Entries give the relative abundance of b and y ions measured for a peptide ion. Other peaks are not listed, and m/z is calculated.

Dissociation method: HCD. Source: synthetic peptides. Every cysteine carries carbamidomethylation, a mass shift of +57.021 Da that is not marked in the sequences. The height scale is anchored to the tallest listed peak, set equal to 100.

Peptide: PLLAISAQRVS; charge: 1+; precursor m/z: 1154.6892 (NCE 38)
205.1183	2	y2
211.1441	66	b2
324.2282	78	b3
361.2194	5	y3
395.2653	100	b4
489.2780	5	y4
508.3493	13	b5
560.3151	6	y5
595.3813	7	b6
647.3471	5	y6
666.4185	4	b7
760.4312	2	y7
794.4771	4	b8
831.4683	5	y8
950.5782	27	b9
1049.6466	7	b10

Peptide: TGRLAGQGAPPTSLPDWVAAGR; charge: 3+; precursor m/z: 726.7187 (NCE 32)
158.0924	1	b3^2
175.1190	4	y1
232.1404	2	y2
303.1775	3	y3
315.1775	1	b3
342.6930	1	b7^2
371.2037	2	b8^2
374.2146	12	y4
406.7223	3	b9^2
436.2247	9	y8^2
455.2487	3	b10^2
473.2831	7	y5
492.7667	1	y9^2
499.2987	2	b5
503.7751	1	b11^2
554.2989	1	b12^2
556.3202	2	b6
597.8149	2	b13^2
635.3329	7	y12^2
654.3569	2	b14^2
659.3624	29	y6
683.8593	62	y13^2
741.4002	17	b8
774.3893	9	y7
812.4373	100	b9
853.4365	1	b17^2
871.4421	88	y8
909.4901	2	b10
984.5261	7	y9
1071.5582	11	y10
1107.5906	2	b12
1172.6058	9	y11
1194.6226	4	b13
1269.6586	21	y12
1307.7067	6	b14
1366.7114	7	y13

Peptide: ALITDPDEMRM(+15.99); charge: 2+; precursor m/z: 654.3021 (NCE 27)
166.0532	3	y1
185.1284	40	b2
298.2125	20	b3
322.1544	2	y2
397.6622	14	y6^2
399.2602	10	b4
453.1948	4	y3
455.1757	6	y7^2
505.6995	3	y8^2
514.2871	7	b5
562.2416	14	y9^2
582.2374	6	y4
618.7836	1	y10^2
697.2643	3	y5
794.3171	100	y6
855.4094	1	b8
909.3441	35	y7
1010.3918	67	y8
1123.4758	16	y9
1142.5510	1	b10

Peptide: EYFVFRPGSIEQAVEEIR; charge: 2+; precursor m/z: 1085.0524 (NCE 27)
175.1190	43	y1
288.2030	100	y2
417.2456	30	y3
440.1816	17	b3
716.3937	9	y6
815.9310	13	y14^2
842.4196	44	b6
844.4523	37	y7
939.4723	10	b7
941.4545	8	b16^2
1020.5311	87	y17^2
1325.6525	29	b11
1327.6852	62	y12
1623.8165	12	b14
1752.8591	8	b15
1881.9017	40	b16
1994.9858	15	b17

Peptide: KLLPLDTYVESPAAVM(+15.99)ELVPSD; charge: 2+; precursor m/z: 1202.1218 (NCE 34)
134.0448	1	y1
221.0768	11	y2
242.1863	1	b2
318.1296	100	y3
355.2704	14	b3
417.1980	10	y4
452.3231	1	b4
565.4072	3	b5
630.3477	2	b11^2
678.8741	2	b12^2
680.4341	5	b6
714.3926	7	b13^2
749.9112	13	b14^2
781.4818	3	b7
799.4454	7	b15^2
872.9631	4	b16^2
905.4285	4	y8
937.4844	3	b17^2
944.5452	5	b8
994.0265	1	b18^2
1043.6135	7	b9
1144.5554	1	y11
1172.6561	7	b10
1259.6882	9	b11
1427.7781	1	b13
1498.8152	1	b14

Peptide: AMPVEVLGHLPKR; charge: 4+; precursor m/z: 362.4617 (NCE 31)
175.1190	49	y1
200.6370	3	y3^2
203.0849	12	b2
300.1376	6	b3
303.2139	3	y2
325.7085	19	y5^2
354.2192	60	y6^2
383.2364	8	y10^3
400.2667	100	y3
410.7612	38	y7^2
415.5873	8	y11^3
460.2954	17	y8^2
513.3508	56	y4
524.8167	23	y9^2
528.2487	4	b5
574.3510	16	y10^2
650.4097	13	y5
707.4311	38	y6
820.5152	21	y7

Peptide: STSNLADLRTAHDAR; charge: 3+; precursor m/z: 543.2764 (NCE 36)
175.1190	10	y1
189.0870	14	b2
246.1561	100	y2
249.6246	1	y4^2
361.1830	3	y3
390.1619	2	b4
413.7176	2	y7^2
470.2596	54	y8^2
498.2419	2	y4
503.2460	1	b5
527.7731	9	y9^2
563.2916	21	y10^2
569.2791	2	y5
619.8336	14	y11^2
670.3267	5	y6
676.8551	16	y12^2
720.3711	50	y13^2
770.8950	3	y14^2

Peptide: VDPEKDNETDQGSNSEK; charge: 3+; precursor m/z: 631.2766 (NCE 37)
147.1128	23	y1
215.1026	63	b2
276.1554	13	y2
363.1874	30	y3
375.1748	1	y7^2
477.2303	20	y4
564.2624	26	y5
621.2839	100	y6
684.3199	2	b6
708.2997	2	b13^2
726.3159	25	y13^2
749.3424	40	y7
790.8372	7	y14^2
839.3635	30	y15^2
864.3694	44	y8
896.8770	3	y16^2
927.4054	2	b8
965.4171	30	y9
1094.4596	8	y10
1208.5026	13	y11
1323.5295	17	y12
1451.6245	4	y13
1580.6671	2	y14

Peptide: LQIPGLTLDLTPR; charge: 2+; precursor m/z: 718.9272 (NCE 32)
175.1190	1	y1
242.1499	84	b2
272.1717	5	y2
355.2340	7	b3
373.2194	2	y3
486.3035	10	y4
509.3082	1	b5
541.8138	28	y10^2
598.3559	6	y11^2
601.3304	5	y5
622.3923	1	b6
662.3852	1	y12^2
714.4145	6	y6
815.4622	12	y7
928.5462	3	y8
985.5677	11	y9
1082.6205	100	y10
1195.7045	10	y11

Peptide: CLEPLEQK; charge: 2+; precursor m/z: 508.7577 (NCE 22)
147.1128	5	y1
274.1220	58	b2
275.1714	11	y2
307.6790	3	y5^2
403.1646	46	b3
404.2140	3	y3
613.3014	2	b5
614.3508	100	y5
742.3440	7	b6
743.3934	79	y6
856.4775	7	y7
870.4026	3	b7

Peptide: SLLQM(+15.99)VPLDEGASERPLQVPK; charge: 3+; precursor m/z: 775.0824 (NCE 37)
147.1128	18	y1
201.1234	54	b2
244.1656	100	y2
314.2074	11	b3
343.2340	8	y3
442.2660	7	b4
471.2926	2	y4
589.3014	5	b5
591.3355	3	y11^2
655.8568	7	y12^2
681.4294	4	y6
688.3698	2	b6
713.3702	5	y13^2
769.9123	5	y14^2
818.4387	34	y15^2
837.5305	4	y7
867.9729	7	y16^2
941.4906	2	y17^2
1053.6051	6	y9
1124.6422	2	y10
1181.6637	12	y11
1310.7063	10	y12
1425.7333	13	y13
1538.8173	4	y14
1635.8701	15	y15

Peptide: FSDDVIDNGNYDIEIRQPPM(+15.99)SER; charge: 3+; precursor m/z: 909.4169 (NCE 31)
175.1190	24	y1
235.1077	34	b2
304.1616	3	y2
350.1347	20	b3
465.1616	81	b4
508.7507	3	y8^2
564.2300	29	b5
629.8141	7	y10^2
677.3141	6	b6
686.3561	47	y11^2
732.3345	15	y6
743.8696	8	y12^2
792.3410	3	b7
825.4012	9	y13^2
860.3931	5	y7
882.4227	8	y14^2
910.9334	39	y15^2
967.9549	49	y16^2
1025.4684	100	y17^2
1082.0104	89	y18^2
1129.5782	3	y9
1131.5446	15	y19^2
1189.0581	9	y20^2
1246.5715	5	y21^2
1258.6208	10	y10
1290.0875	5	y22^2